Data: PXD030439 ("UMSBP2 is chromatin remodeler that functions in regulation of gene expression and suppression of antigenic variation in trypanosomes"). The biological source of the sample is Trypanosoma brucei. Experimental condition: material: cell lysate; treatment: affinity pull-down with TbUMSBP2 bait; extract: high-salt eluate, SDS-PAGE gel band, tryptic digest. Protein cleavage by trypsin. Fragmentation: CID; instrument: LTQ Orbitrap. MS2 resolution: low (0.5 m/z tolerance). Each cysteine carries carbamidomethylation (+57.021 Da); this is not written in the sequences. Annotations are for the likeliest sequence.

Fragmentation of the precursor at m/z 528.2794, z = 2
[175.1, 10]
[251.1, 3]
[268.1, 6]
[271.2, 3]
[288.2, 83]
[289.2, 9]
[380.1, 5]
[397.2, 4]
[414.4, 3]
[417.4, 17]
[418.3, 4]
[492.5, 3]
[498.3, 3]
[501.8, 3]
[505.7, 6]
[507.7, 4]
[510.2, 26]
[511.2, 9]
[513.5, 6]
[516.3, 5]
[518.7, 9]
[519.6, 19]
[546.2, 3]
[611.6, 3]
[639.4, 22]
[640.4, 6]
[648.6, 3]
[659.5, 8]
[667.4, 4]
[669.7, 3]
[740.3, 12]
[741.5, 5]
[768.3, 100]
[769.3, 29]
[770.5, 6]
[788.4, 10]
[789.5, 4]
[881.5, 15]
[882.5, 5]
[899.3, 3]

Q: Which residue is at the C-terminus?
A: R, that is, arginine.

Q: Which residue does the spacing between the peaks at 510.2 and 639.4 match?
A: Between the peaks lies a gap of 129.2, matching glutamate (E), for which the residue mass is 129.0.

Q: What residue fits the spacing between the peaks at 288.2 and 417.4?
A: Subtraction gives 129.2, which matches the residue mass of glutamate (E) (129.0).

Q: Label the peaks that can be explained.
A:
175.1: y1
251.1: b2-NH3
268.1: b2
271.2: y2-NH3
288.2: y2
380.1: b3-NH3
397.2: b3
417.4: y3
418.3: y3 isotope
510.2: b4
511.2: b4 isotope
519.6: prec-H2O^2
639.4: b5
640.4: b5 isotope
659.5: y5
740.3: a6
768.3: b6
769.3: b6 isotope
788.4: y6
789.5: y6 isotope
881.5: b7
882.5: b7 isotope

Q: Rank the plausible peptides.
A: (pyro)-QRELEELR (0.99)

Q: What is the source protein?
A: Uncharacterized protein (Tb06.30P15.360, Q586H9), residues 20 to 27.

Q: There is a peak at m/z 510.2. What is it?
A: You are looking at b4 at m/z 510.2, which corresponds to the first 4 residues (QREL), charge 1+.

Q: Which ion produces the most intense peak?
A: m/z 768.3 represents b6, namely the first 6 residues (QRELEE), charge 1+.

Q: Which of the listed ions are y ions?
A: y1, y2, y3, y5 and y6.